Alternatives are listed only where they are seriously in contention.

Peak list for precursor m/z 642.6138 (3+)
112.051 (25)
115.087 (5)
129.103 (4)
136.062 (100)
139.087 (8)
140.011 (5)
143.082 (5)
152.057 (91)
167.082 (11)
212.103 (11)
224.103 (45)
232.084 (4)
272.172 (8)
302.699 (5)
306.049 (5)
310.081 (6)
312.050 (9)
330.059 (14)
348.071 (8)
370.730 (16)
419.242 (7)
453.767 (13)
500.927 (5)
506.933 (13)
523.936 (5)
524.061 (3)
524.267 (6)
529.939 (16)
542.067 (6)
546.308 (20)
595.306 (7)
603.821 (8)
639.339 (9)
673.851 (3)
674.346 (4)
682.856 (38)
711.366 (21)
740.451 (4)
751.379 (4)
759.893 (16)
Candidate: AAS[+79.9663]PGSADNAPS[+79.9663]PSKRPR, secure
PTMs: phosphorylation on S3 and phosphorylation on S12
Formula: C72H122N26O32P2
Intensity explained: 30%
Backbone bonds with an ion: 4 of 17
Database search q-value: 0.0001
Taxon: Neurospora crassa
Measured neutral mass: 1924.820 Da
Assigned peaks: [(272.172, "y2"), (740.451, "y6"), (370.730, "y6^2+"), (143.082, "b2"), (310.081, "b3"), (453.767, "y8-H3PO4^2+"), (546.308, "y10-H3PO4^2+"), (603.821, "y11-H3PO4^2+"), (639.339, "y12-H3PO4^2+"), (682.856, "y13-H3PO4^2+"), (711.366, "y14-H3PO4^2+"), (759.893, "y15-H3PO4^2+"), (212.103, "b3-H3PO4"), (115.087, "a2")]

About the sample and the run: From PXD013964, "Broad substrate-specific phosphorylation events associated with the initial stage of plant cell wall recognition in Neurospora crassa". The analysed material came from Neurospora crassa. Sample conditions: strain: FGSC 2489; genotype: wild type; medium: Vogel's salts, pre-grown on 2% sucrose; treatment: glucomannodextrins; dose: 2 mM; time: 2 minute; extract: IMAC phosphopeptide enrichment. Cleaved with trypsin. Instrument | Q Exactive.